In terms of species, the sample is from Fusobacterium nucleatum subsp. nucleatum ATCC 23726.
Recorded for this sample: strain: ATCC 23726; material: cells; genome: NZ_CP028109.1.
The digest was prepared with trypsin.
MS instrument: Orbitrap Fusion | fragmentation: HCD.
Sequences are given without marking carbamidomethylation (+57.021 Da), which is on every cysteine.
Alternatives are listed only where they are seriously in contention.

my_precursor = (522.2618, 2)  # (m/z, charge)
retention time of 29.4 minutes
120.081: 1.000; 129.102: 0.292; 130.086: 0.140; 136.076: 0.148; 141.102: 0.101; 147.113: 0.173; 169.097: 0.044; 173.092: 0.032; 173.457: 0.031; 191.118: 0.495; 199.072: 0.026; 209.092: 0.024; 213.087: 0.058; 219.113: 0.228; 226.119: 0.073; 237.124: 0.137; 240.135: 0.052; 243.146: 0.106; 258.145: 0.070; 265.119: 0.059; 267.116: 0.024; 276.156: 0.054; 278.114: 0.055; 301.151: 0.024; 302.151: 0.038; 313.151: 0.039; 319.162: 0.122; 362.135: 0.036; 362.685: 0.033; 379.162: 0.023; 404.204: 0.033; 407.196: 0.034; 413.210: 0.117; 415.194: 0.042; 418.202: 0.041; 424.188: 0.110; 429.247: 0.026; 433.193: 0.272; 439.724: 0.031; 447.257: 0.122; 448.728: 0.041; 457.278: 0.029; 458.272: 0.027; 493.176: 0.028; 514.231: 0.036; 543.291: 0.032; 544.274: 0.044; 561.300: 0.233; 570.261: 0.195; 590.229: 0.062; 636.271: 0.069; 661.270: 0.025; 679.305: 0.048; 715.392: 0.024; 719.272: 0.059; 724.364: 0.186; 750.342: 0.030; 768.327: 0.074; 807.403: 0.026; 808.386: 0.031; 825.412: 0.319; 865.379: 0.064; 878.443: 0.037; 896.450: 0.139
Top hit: FATYNKGDK
Estimated probability: 99%
Lower-ranked matches: none in contention
PTMs: none
Chemical formula: C47H70N12O15
Precursor mass error: +0.7 ppm
Bond coverage: 7 of 8
From protein: Major outer membrane protein (HMPREF0397_1003, D5RCR8)
Neutral mass: 1042.509 Da
Labelled peaks: 120.08 (Imm-F); 191.12 (a2); 825.41 (y7); 129.10 (y1-H2O); 561.30 (y5); 219.11 (b2); 724.36 (y6); 147.11 (y1); 136.08 (Imm-Y); 130.09 (y1-NH3); 896.45 (y8); 237.12 (int(TY-CO)); 319.16 (y3); 447.26 (y4); 413.21 (y7^2); 243.15 (int(NK)); 265.12 (int(TY)); 278.11 (int(YN)); 544.27 (y5-NH3); 415.19 (int(NKGD)); 448.73 (y8^2); 302.15 (b3-H2O); 878.44 (y8-H2O); 404.20 (y7-H2O^2); 362.69 (y6^2); 543.29 (y5-H2O); 173.09 (int(AT)); 808.39 (y7-NH3); 439.72 (y8-H2O^2); 807.40 (y7-H2O); 429.25 (y4-H2O); 301.15 (y3-H2O); 379.16 (int(TYN))